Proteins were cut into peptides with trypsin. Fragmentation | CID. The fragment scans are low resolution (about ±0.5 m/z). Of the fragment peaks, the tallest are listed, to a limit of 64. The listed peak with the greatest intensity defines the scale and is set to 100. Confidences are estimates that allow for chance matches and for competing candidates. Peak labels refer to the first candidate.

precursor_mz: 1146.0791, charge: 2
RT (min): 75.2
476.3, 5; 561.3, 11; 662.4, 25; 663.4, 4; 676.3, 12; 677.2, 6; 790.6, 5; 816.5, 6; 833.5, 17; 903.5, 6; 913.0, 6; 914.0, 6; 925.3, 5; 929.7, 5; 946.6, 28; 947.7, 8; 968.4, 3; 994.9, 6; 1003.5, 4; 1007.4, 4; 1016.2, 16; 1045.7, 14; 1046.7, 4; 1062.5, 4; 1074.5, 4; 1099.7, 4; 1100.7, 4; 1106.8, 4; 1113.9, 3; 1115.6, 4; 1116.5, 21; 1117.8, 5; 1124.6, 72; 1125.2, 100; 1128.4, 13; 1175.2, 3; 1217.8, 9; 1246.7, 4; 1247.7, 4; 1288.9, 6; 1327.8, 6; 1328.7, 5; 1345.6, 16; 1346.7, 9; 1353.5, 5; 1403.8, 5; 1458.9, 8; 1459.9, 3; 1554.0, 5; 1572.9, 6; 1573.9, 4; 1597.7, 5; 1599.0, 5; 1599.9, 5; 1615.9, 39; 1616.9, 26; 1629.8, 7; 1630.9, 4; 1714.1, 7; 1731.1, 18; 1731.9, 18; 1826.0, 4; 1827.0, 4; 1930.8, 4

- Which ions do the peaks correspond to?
    476.3 y4
  662.4 y6
  833.5 y7
  946.6 y8
  1045.7 y9
  1116.5 y10
  1217.8 y11
  1288.9 y12
  1403.8 y13
  1615.9 y15
  1731.1 y16
  1016.2 y19^2
  561.3 b5
  676.3 b6
  1003.5 b9
  1074.5 b10
  1246.7 b12
  1345.6 b13
  1458.9 b14
  1629.8 b15
  1930.8 b18
  816.5 y7-NH3
  929.7 y8-NH3
  1099.7 y10-NH3
  1597.7 y15-H2O
  1599.0 y15-NH3
  1327.8 b13-H2O
  663.4 y6 iso1
  677.2 b6 iso1
  947.7 y8 iso1
  1046.7 y9 iso1
  1346.7 b13 iso1
  1459.9 b14 iso1
  1599.9 y15-NH3 iso1
  1616.9 y15 iso1
  1630.9 b15 iso1
  1731.9 y16 iso1

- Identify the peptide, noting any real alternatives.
  FISNVDPDDATAVLK[Carbamyl]SVDVSR
Est. probability: 90%

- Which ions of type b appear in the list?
  b5, b6, b9, b10, b12, b13, b14, b15 and b18.

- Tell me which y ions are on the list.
  y4, y6, y7, y8, y9, y10, y11, y12, y13, y15, y16 and y19.